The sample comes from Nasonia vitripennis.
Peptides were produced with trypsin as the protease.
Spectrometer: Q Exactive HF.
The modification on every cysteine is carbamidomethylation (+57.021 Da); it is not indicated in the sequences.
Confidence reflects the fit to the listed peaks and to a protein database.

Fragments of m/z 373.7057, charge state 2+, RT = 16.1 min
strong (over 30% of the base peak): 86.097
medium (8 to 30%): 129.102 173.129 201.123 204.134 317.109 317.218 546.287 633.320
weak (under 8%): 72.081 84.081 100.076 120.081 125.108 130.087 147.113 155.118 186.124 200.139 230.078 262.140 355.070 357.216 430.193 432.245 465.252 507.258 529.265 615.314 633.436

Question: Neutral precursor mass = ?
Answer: Subtract 1.00728 from the m/z and multiply the result by 2: 745.397 Da.

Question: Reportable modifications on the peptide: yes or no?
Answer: Nope.

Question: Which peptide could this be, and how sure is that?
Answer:
1. LSNDLGK [99%]

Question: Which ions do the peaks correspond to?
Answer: 84.081 = imm K-NH3, 86.097 = imm L/I, 129.102 = y1-H2O, 130.087 = y1-NH3, 147.113 = y1, 173.129 = a2, 186.124 = y2-H2O, 201.123 = b2, 204.134 = y2, 230.078 = int ND, 317.109 = int SND, 317.218 = y3, 430.193 = b4, 432.245 = y4, 529.265 = y5-NH3, 546.287 = y5, 615.314 = y6-H2O, 633.320 = y6